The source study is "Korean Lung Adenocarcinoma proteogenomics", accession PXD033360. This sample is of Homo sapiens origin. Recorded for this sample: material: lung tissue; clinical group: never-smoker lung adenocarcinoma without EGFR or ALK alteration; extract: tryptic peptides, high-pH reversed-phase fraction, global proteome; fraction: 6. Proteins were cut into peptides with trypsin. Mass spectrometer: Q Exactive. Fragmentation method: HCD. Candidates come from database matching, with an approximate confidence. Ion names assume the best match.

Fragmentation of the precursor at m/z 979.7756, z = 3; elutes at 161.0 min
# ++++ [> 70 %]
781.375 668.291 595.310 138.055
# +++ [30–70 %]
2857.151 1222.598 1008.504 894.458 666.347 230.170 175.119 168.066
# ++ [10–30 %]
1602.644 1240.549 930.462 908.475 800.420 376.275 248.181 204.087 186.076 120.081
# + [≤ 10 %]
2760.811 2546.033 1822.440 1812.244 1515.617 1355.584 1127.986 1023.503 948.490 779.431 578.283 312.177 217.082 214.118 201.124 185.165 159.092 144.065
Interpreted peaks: 175.119 y1 +R, 312.177 y2 +H, 595.310 y4 +PW, 666.347 y5 +A, 779.431 y6 +I, 908.475 y7 +E, 1023.503 y8 +D, 1240.549 y10 +GC[Carbamidomethyl], 1355.584 y11 +D, 1515.617 y12 +C[Carbamidomethyl], 1602.644 y13 +S, 668.291 b3 +[TMT6plex]-YC[Carbamidomethyl]D, 781.375 b4 +L, 894.458 b5 +L, 1008.504 b6 +N, 1222.598 b8 +VD, 578.283 y4-NH3, 201.124 internal IS, 214.118 internal NV, 159.092 W immonium, 230.170 cleaved tag
Call: [TMT6plex]-YC[Carbamidomethyl]DLLNVDISC[Carbamidomethyl]DGC[Carbamidomethyl]DEIAPWHR (confidence 99%)
Modifications: a TMT 6/10/11-plex tag on the N-terminus, carbamidomethylation on C2, carbamidomethylation on C11 and carbamidomethylation on C14
Formula: C122[13C]4H190N33[15N]O41S3
Precursor error: -1.5 ppm
Protein: Zinc finger ZZ-type and EF-hand domain-containing protein 1 (ZZEF1, O43149)
Protein's organism: Homo sapiens
Order not fixed by the main ion series: Y1-D3, V7-D8, G13-C14, P19-W20